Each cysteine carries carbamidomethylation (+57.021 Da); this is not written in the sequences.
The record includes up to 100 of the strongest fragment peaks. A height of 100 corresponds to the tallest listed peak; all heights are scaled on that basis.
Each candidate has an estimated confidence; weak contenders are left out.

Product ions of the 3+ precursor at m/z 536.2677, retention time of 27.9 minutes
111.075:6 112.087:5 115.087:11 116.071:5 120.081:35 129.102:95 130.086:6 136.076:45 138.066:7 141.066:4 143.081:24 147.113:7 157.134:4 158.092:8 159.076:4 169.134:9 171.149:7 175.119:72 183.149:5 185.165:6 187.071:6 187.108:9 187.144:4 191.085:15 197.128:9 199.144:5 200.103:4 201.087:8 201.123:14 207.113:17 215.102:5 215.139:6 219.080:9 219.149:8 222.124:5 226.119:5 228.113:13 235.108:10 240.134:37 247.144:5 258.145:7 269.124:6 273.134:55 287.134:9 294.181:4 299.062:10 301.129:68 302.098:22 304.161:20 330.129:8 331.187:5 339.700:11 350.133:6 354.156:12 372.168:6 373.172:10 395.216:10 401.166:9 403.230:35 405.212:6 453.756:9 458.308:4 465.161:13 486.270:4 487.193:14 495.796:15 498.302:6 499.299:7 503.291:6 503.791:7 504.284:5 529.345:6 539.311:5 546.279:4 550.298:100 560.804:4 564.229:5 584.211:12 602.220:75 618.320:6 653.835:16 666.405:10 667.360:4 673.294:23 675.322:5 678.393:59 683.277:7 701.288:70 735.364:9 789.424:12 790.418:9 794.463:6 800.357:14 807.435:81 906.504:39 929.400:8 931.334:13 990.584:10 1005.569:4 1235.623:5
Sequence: HYADDVVEKFVER
Posterior probability: 0.99
Not ruled out: none
Chemical formula: C72H107N19O23
Calculated mass: 1605.7787 Da
Share of listed intensity explained: 73%
From protein: Oxaloacetate decarboxylase 2, subunit alpha (VSAL_I0639, B6EGA9)
Position in protein: 93-105
Explained peaks: imm R-NH3 = 112.087, imm F = 120.081, imm Y = 136.076, y1-NH3 = 158.092, internal AD-CO = 159.076, internal VV-CO = 171.149, y1 = 175.119, internal AD = 187.071, internal DV-CO = 187.108, internal VV = 199.144, internal YA-CO = 207.113, internal DV = 215.102, internal FV-CO = 219.149, internal YA = 235.108, internal EK-H2O = 240.134, internal FV = 247.144, internal EK = 258.145, a2 = 273.134, y2-NH3 = 287.134, b2 = 301.129, internal ADD = 302.098, y2 = 304.161, internal DDV = 330.129, y5-NH3++ = 331.187, y5++ = 339.700, internal YAD = 350.133, b3-H2O = 354.156, b3 = 372.168, y6-H2O++ = 395.216, internal ADDV = 401.166, y3 = 403.230, internal EKF = 405.212, y7++ = 453.756, internal YADD = 465.161, b4 = 487.193, y8++ = 503.291, y8++ iso1 = 503.791, internal VEKF = 504.284, y4 = 550.298, y9++ = 560.804, b5-H2O = 584.211, b5 = 602.220, y10++ = 618.320, y11++ = 653.835, a6 = 673.294, y5 = 678.393, b6-H2O = 683.277, b6 = 701.288, y12++ = 735.364, y6-H2O = 789.424, b7 = 800.357, y6 = 807.435, y7 = 906.504, b8 = 929.400, y8 = 1005.569, y10 = 1235.623

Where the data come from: Sample organism: Aliivibrio salmonicida LFI1238. Experimental condition: strain: LFI1238; medium: minimal medium with 1% beta-chitin as sole carbon source; time: mid-exponential phase. Digestion enzyme: trypsin. These are HCD spectra acquired on Q Exactive.